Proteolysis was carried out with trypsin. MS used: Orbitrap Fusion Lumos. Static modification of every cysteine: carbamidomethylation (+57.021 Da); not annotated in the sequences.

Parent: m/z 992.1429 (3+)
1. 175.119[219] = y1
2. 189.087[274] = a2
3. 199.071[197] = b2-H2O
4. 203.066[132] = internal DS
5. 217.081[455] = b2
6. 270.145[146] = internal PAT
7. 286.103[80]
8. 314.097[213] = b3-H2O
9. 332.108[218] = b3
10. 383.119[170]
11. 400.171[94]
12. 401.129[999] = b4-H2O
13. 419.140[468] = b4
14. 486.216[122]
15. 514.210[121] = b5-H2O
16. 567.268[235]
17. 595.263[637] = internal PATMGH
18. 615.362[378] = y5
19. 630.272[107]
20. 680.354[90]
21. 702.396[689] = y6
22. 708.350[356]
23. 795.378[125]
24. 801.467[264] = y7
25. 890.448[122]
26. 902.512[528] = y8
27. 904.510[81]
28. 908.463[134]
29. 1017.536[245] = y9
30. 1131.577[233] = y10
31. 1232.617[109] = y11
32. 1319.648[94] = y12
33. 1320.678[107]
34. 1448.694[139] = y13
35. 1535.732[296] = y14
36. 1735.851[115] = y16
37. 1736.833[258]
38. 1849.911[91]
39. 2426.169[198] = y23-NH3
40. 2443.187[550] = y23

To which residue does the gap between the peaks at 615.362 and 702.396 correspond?
With a residue mass of 87.032, serine (S) matches the gap of 87.034.

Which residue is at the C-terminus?
R, that is, arginine.

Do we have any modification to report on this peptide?
No, none to report.

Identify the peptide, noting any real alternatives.
DTDSIPATMGHISLSESTNDTVSPVMIR
Confidence in the match: confident, 99%

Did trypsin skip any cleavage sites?
None.

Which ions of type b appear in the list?
b2, b3 and b4.